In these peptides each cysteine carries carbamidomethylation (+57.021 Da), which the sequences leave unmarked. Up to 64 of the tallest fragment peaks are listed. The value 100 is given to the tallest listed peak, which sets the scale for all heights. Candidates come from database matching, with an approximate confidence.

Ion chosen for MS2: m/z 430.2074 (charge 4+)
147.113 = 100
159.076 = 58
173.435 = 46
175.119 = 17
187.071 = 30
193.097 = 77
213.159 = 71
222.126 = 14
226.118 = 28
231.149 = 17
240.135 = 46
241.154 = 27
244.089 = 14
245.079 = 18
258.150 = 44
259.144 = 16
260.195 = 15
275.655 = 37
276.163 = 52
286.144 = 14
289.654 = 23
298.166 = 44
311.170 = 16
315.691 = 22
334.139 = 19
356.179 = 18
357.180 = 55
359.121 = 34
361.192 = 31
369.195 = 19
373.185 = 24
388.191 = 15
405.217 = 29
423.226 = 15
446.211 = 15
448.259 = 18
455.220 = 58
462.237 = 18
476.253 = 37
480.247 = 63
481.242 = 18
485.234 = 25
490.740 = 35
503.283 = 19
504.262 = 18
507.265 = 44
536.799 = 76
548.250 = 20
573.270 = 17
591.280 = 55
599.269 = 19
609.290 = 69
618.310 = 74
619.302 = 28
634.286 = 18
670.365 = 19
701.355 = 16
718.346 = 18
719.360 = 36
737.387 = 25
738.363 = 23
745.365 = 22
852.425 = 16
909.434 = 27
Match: FKEAFDAGDKEGFEK
Posterior probability: 99%
Runners-up: nothing close
PTMs: none | Molecular formula: C78H112N18O26 | Calculated monoisotopic mass: 1716.7995 Da | Protein match: Ion-translocating oxidoreductase complex subunit B (rnfB, D5RF75) | Protein's organism: Fusobacterium nucleatum
What each peak is:
147.113 = 100 "y1"
159.076 = 58 "unassigned"
173.435 = 46 "unassigned"
175.119 = 17 "unassigned"
187.071 = 30 "unassigned"
193.097 = 77 "unassigned"
213.159 = 71 "unassigned"
222.126 = 14 "unassigned"
226.118 = 28 "unassigned"
231.149 = 17 "unassigned"
240.135 = 46 "unassigned"
241.154 = 27 "unassigned"
244.089 = 14 "unassigned"
245.079 = 18 "unassigned"
258.150 = 44 "unassigned"
259.144 = 16 "b2-NH3"
260.195 = 15 "unassigned"
275.655 = 37 "unassigned"
276.163 = 52 "unassigned"
286.144 = 14 "unassigned"
289.654 = 23 "unassigned"
298.166 = 44 "unassigned"
311.170 = 16 "unassigned"
315.691 = 22 "unassigned"
334.139 = 19 "internal AFD"
356.179 = 18 "unassigned"
357.180 = 55 "unassigned"
359.121 = 34 "internal DAGD"
361.192 = 31 "unassigned"
369.195 = 19 "y6^2"
373.185 = 24 "unassigned"
388.191 = 15 "b3-NH3"
405.217 = 29 "b3"
423.226 = 15 "y3"
446.211 = 15 "y8-H2O^2"
448.259 = 18 "a4"
455.220 = 58 "y8^2"
462.237 = 18 "y4-H2O"
476.253 = 37 "b4"
480.247 = 63 "y4"
481.242 = 18 "unassigned"
485.234 = 25 "unassigned"
490.740 = 35 "y9^2"
503.283 = 19 "unassigned"
504.262 = 18 "unassigned"
507.265 = 44 "unassigned"
536.799 = 76 "unassigned"
548.250 = 20 "y10^2"
573.270 = 17 "unassigned"
591.280 = 55 "y5-H2O"
599.269 = 19 "unassigned"
609.290 = 69 "y5"
618.310 = 74 "unassigned"
619.302 = 28 "unassigned"
634.286 = 18 "unassigned"
670.365 = 19 "unassigned"
701.355 = 16 "unassigned"
718.346 = 18 "unassigned"
719.360 = 36 "unassigned"
737.387 = 25 "y6"
738.363 = 23 "unassigned"
745.365 = 22 "unassigned"
852.425 = 16 "unassigned"
909.434 = 27 "y8"

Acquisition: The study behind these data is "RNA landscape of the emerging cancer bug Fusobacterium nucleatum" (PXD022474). The sample analysed here came from Fusobacterium nucleatum subsp. nucleatum ATCC 23726. Sample conditions: strain: ATCC 23726. Proteolysis: trypsin. Acquired on Orbitrap Fusion with HCD.